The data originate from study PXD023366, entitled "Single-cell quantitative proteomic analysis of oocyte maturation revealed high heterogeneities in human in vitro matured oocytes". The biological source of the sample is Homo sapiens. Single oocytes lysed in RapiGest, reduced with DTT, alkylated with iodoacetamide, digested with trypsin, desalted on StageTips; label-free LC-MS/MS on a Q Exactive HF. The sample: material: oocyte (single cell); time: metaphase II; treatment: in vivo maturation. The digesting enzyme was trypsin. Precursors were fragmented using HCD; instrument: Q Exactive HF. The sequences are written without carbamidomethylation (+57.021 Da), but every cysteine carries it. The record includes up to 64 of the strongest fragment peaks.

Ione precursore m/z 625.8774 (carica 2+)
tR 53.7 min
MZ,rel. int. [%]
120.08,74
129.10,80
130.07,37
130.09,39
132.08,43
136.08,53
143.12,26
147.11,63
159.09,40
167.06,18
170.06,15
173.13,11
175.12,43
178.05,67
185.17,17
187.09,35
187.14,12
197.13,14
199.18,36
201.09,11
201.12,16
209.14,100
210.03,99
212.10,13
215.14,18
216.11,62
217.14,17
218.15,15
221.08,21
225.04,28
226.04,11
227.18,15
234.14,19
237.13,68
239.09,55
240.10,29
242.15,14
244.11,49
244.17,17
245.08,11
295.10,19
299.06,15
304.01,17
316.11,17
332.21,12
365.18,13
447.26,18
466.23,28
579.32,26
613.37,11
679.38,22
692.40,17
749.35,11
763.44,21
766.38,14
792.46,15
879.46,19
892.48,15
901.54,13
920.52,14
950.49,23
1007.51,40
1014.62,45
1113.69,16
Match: HVLDTLIQLAK
Chance of being right: 0.99
Alternatives: none close
Theoretical neutral mass: 1249.7394 Da | Error: +0.7 ppm | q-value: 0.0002 | Protein's organism: Homo sapiens | Stretches of unproven order: D4-L6
Identified fragments: 129.10 y1-H2O, 130.09 y1-NH3, 147.11 y1, 201.12 y2-NH3, 209.14 a2, 218.15 y2, 237.13 b2, 332.21 b3-H2O, 679.38 b6, 792.46 b7, 901.54 y8, 920.52 b8, 1014.62 y9, 1113.69 y10